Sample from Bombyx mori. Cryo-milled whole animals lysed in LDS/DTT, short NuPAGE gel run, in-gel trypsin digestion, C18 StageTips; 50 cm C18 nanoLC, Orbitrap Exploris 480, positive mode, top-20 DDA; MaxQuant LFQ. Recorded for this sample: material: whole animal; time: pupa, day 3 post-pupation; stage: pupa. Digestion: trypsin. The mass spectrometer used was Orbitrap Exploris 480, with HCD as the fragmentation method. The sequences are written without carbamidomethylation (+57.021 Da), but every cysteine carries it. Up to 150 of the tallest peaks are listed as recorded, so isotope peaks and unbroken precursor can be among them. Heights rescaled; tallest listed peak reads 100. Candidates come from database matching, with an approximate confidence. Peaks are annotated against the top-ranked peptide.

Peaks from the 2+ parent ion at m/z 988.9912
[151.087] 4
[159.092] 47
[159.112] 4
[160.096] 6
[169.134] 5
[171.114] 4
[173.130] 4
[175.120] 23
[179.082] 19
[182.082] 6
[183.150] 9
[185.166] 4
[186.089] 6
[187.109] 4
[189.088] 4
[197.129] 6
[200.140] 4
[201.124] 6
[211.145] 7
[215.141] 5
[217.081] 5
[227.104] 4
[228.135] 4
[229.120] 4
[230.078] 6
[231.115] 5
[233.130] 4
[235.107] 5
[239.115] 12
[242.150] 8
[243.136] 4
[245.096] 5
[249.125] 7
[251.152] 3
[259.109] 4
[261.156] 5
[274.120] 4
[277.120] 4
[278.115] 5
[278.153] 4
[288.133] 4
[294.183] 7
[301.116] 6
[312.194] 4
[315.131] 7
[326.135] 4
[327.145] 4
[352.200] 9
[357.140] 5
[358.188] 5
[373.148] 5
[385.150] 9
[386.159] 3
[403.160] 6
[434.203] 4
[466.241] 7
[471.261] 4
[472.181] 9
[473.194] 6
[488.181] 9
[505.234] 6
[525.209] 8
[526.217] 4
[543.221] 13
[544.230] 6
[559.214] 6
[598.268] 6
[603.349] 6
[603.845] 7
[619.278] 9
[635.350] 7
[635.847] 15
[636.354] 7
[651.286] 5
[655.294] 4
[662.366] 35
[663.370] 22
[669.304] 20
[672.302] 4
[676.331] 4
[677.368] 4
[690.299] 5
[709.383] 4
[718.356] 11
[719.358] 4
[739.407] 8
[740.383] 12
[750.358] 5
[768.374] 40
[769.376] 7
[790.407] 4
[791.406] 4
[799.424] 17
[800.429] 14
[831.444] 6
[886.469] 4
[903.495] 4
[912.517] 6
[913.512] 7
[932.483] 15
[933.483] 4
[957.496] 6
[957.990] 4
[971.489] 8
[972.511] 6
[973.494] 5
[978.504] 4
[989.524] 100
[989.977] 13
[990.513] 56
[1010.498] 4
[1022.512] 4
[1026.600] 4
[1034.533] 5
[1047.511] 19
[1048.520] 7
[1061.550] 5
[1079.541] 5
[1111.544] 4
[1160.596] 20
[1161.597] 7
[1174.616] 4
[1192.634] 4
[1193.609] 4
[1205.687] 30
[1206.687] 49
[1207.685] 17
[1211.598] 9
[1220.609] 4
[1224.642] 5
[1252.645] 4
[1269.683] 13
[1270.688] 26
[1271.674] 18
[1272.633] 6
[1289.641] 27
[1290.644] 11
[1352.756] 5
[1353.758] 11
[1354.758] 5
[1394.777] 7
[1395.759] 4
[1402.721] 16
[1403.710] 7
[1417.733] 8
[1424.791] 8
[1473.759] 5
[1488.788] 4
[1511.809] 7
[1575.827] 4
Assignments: imm W = 159.092 | imm W M+1 = 160.096 | y1 = 175.120 | a2 = 189.088 | b2 = 217.081 | b3-H2O = 385.150 | b3 = 403.160 | y4 = 466.241 | b4-H2O = 472.181 | b5-H2O = 543.221 | b5-H2O M+1 = 544.230 | y11-CH4SO 2+ = 603.349 | y11-CH4SO 2+ M+1 = 603.845 | y11 2+ = 635.350 | y6 = 662.366 | y6 M+1 = 663.370 | b6-H2O = 690.299 | y7 = 799.424 | y7 M+1 = 800.429 | y8 = 912.517 | y11-CH4SO = 1205.687 | y11-NH3 = 1252.645 | y11 = 1269.683 | y12-CH4SO = 1352.756
Ranking:
  DTWSAFPM(ox)LLHPVSFGR 99%
Calculated mass: 1975.9615 Da
Precursor mass error: +3.2 ppm
Explained intensity: 22%
Protein: Glucose-methanol-choline oxidoreductase N-terminal domain-containing protein (A0A8R2DMH6)
Protein's organism: Bombyx mori
Order taken from the database: D1-T2, S4-F6, P7-L9, P12-V13, S14-G16
Probably co-isolated: EFNDALELDTIVNASGDR/2 at m/z 989.97, with b2 = 277.120 | y4 = 434.203 | y6 = 619.278 | y7 = 718.356 | y9 = 932.483 | y10 = 1047.511 | y11 = 1160.596 | y12 = 1289.641 | y13 = 1402.721 | y14 = 1473.759